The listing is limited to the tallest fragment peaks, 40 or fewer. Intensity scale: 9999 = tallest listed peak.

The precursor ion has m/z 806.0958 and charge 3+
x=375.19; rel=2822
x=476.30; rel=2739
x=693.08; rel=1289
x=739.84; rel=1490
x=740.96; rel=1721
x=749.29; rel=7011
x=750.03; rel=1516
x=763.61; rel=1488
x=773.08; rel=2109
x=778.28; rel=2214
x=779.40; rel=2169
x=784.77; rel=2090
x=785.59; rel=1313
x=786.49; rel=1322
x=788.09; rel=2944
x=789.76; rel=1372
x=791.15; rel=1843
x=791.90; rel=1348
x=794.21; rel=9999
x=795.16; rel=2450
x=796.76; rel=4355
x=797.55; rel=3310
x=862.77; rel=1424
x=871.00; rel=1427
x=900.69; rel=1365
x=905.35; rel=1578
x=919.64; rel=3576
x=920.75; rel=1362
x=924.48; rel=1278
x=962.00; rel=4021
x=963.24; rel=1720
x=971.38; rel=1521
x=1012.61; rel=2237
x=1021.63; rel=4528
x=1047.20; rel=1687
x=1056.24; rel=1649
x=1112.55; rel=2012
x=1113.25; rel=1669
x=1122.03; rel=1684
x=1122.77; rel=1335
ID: no confident match
Measured neutral mass: 2415.266 Da

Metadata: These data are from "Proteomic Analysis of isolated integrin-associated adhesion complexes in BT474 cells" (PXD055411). Origin (species): Homo sapiens. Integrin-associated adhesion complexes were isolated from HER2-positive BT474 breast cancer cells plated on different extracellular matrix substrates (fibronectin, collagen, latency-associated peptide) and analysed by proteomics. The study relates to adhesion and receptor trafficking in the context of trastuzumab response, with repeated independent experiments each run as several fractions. Conditions of this sample: strain: BT474; material: isolated integrin-associated adhesion complexes. MS/MS acquired on LTQ FT. The fragment scans are low resolution (about ±0.5 m/z).